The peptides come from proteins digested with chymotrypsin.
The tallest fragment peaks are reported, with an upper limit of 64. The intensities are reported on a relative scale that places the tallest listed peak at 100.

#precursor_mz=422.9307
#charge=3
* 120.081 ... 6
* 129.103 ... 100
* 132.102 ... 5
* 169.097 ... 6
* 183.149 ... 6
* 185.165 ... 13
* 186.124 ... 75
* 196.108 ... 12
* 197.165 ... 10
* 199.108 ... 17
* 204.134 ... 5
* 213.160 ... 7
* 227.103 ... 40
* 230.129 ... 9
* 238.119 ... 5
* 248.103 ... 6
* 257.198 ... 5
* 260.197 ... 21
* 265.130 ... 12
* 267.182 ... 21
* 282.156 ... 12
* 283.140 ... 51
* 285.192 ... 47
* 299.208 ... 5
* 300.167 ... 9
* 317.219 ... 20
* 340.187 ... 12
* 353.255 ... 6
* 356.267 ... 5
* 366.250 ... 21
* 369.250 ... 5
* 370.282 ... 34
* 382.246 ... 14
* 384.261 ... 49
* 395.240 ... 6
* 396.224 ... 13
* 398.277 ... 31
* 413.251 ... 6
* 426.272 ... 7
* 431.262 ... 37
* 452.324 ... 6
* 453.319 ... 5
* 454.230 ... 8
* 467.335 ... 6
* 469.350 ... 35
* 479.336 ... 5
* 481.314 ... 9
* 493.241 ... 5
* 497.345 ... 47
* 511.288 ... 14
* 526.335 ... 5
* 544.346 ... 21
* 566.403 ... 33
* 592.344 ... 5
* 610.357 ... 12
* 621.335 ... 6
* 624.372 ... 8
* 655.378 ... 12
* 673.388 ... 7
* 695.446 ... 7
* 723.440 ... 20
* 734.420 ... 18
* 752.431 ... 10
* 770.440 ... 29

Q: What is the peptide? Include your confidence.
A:
1) VGKVIPELNGKL [99%]

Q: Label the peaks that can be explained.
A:
129.10  a2
132.10  y1
185.17  int(VI-CO)
186.12  int(GK)
199.11  int(PE-CO)
213.16  int(VI)
227.10  int(PE)
257.20  a3
260.20  y2
267.18  b3-H2O
285.19  b3
299.21  y3-H2O
300.17  int(NGK)
317.22  y3
340.19  int(IPE)
356.27  a4
366.25  b4-H2O
384.26  b4
398.28  int(GKVI)
413.25  y4-H2O
431.26  y4
454.23  int(PELN)
469.35  a5
479.34  b5-H2O
497.35  b5
544.35  y5
655.38  y6-H2O
673.39  y6
695.45  a7
723.44  b7
752.43  y7-H2O
770.44  y7

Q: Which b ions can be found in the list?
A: b3, b4, b5 and b7.